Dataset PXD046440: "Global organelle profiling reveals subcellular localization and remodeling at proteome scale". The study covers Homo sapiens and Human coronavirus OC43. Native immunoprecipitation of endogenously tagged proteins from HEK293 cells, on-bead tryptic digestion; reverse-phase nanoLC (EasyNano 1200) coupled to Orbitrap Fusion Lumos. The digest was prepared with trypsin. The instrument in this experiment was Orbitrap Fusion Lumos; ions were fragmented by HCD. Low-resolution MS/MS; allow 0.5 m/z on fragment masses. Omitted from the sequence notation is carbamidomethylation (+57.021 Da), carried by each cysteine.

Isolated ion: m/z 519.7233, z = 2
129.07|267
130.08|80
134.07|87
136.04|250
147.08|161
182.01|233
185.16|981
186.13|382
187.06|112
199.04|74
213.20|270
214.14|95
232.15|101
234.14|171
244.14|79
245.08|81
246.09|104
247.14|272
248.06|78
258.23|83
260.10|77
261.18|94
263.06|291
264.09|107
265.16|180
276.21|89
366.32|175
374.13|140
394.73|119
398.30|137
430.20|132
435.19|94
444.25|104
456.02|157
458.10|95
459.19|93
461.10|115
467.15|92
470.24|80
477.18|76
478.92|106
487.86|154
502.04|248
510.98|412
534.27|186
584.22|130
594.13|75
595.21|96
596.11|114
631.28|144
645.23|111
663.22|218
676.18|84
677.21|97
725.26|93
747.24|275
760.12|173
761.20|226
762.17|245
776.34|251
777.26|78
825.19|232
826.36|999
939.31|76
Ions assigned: 147.08 is y1, 234.14 is y2, 534.27 is y5, 663.22 is y6, 776.34 is y7, 263.06 is b2, 129.07 is y1-18, 645.23 is y6-18, 245.08 is b2-18, 510.98 is prec-18^2
Best match: DM(+15.99)LEGQDSK - probable
Modified residues: oxidation on M2; Chemical formula: C40H67N11O19S; Monoisotopic mass: 1037.4335 Da; Backbone bonds with an ion: 5 of 8; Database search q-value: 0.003; Source protein: WD repeat-containing protein 37 (WDR37, Q9Y2I8); Protein positions: 41-49; Taxon: Homo sapiens; Order taken from the database: D1-M2, G5-D7